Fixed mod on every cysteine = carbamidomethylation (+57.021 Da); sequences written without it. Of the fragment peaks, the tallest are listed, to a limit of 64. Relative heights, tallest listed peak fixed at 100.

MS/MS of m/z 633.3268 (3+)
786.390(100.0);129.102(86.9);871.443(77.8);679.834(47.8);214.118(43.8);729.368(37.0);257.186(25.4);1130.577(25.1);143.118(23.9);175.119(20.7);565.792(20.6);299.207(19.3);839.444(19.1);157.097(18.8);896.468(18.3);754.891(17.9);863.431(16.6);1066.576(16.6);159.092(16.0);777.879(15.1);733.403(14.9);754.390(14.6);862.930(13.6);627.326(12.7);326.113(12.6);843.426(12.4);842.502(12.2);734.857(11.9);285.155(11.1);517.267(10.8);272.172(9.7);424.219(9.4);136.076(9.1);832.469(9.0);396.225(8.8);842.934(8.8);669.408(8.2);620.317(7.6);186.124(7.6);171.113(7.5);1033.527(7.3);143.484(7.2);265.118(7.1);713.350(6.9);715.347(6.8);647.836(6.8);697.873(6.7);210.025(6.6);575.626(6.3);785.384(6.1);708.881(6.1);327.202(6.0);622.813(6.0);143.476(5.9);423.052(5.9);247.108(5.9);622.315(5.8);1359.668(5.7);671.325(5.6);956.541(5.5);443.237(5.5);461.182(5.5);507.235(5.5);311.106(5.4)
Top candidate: GVGLNVNNPH[+15.9949]FLIM[+15.9949]QGR
Conf.: very weak, 35%
Ion assignments: 786.39 = y13^2; 129.10 = a2; 871.44 = y15^2; 679.83 = y11^2; 214.12 = b3; 729.37 = y12^2; 1130.58 = y9; 143.12 = int(GL-CO); 175.12 = y1; 565.79 = y9^2; 299.21 = a4; 839.44 = y15-CH4SO^2; 157.10 = b2; 754.89 = y13-CH4SO^2 13C; 863.43 = y15-NH3^2 13C; 1066.58 = y9-CH4SO; 777.88 = y13-NH3^2; 733.40 = y6; 754.39 = y13-CH4SO^2; 862.93 = y15-NH3^2; 627.33 = p-H2O^3; 285.16 = int(GLN); 517.27 = y8^2; 424.22 = b5-NH3; 842.93 = y14^2; 669.41 = y6-CH4SO; 620.32 = y5; 186.12 = a3; 171.11 = int(GL); 1033.53 = y8; 647.84 = y11-CH4SO^2; 327.20 = b4; 622.81 = y10^2; 671.33 = y11-NH3^2; 443.24 = y4-CH4SO; 507.24 = y4

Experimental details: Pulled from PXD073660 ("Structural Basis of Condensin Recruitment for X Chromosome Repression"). Sample from Caenorhabditis elegans. For digestion, trypsin was used. MS used: Orbitrap Ascend.